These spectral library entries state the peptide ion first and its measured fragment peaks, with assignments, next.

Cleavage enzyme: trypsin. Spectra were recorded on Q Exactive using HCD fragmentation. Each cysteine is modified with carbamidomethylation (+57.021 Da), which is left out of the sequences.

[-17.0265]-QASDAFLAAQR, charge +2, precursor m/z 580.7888
84.081[12]; 86.061[9]; 86.097[100] (L/I immonium); 96.773[16]; 101.071[11] (Q immonium); 102.055[11]; 110.072[17]; 120.081[21] (F immonium); 129.102[16]; 130.086[10]
131.081[12]; 136.076[25]; 143.118[25]; 147.113[10]; 157.133[8]; 159.092[9]; 173.128[13]; 175.119[43] (y1); 201.123[13]; 204.134[14]
263.138[36]; 274.102[26] (internal ASD); 374.213[19] (y3); 375.237[15]; 379.169[10]; 380.170[11]; 385.135[37] (b4); 403.146[14]; 404.249[9]; 445.251[38] (y4)
456.171[38] (b5); 462.267[63]; 517.263[15]; 558.335[38] (y5); 575.350[43]; 603.240[9] (b6); 646.378[14]; 705.403[27] (y6); 759.473[9]; 888.510[10]
Confidence in the match: 99%

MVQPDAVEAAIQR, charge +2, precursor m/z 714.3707
101.071[38] (Q immonium); 104.053[6] (M immonium); 118.842[5]; 120.081[5]; 127.087[4]; 129.102[9]; 136.076[5]; 143.118[3]; 158.100[5]; 175.119[6] (y1)
203.121[35] (a2); 228.134[7] (internal VQ); 231.116[21] (b2); 284.124[3] (internal PDA); 303.177[3] (y2); 324.118[5]; 359.174[19] (b3); 395.156[9]; 416.262[3] (y3); 454.339[8]
466.229[4]; 487.298[5] (y4); 488.248[4]; 494.223[5]; 535.286[10] (y10++); 542.327[3]; 558.336[10] (y5); 590.308[39] (y11-H2O++); 687.379[22] (y6); 692.350[5]
692.684[3]; 786.446[10] (y7); 857.484[12] (y8); 972.509[7] (y9); 975.488[26]; 1069.563[100] (y10); 1088.574[3]; 1180.594[6] (y11-NH3); 1187.641[4]; 1197.626[5] (y11)
Confidence in the match: 99%